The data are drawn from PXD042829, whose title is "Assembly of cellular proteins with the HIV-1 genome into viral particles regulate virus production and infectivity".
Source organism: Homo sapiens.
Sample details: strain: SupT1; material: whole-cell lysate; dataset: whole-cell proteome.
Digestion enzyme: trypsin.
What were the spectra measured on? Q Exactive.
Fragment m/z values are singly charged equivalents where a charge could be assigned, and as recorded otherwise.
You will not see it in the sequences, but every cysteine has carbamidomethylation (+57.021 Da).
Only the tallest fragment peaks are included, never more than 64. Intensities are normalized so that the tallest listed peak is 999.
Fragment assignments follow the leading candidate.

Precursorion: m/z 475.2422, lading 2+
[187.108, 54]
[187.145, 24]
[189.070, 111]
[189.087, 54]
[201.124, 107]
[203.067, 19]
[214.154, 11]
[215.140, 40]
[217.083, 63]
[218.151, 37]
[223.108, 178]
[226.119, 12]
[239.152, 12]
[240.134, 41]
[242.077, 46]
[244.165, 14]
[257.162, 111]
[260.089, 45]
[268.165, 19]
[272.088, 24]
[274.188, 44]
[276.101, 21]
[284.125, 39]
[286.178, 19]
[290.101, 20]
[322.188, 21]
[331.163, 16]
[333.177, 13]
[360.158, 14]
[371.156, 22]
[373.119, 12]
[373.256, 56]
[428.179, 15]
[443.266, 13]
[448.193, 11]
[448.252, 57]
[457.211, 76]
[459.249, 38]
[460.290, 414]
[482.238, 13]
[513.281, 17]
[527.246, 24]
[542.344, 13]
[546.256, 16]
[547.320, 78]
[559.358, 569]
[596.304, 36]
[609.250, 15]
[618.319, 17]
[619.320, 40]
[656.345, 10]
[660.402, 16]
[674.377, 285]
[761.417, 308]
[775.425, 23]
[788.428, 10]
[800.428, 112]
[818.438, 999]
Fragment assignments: {"int. VS": 187.108, "b2": 189.070, "int. SD": 203.067, "int. GSD-H2O": 242.077, "y2-NH3": 257.162, "int. GSD": 260.089, "int. VSV-H2O": 268.165, "y2": 274.188, "b3": 276.101, "int. VSV": 286.178, "b4-H2O": 373.119, "y3": 373.256, "y4-NH3": 443.266, "y4": 460.290, "y5": 559.358, "y7": 761.417, "y8-H2O": 800.428, "y8": 818.438}
Proposed peptide: MGSDVSVVR (99%)
Mods: none
Chemical formula: C38H68N12O14S
Precursor error: -0.0 ppm
Bond coverage: 7 of 8
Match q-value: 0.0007
From protein: Saccharopine dehydrogenase-like oxidoreductase (SCCPDH, Q8NBX0)
Precursor neutral mass: 948.470 Da
Cleavage: one end was not made by the enzyme
Residues the ladder does not order: V8-R9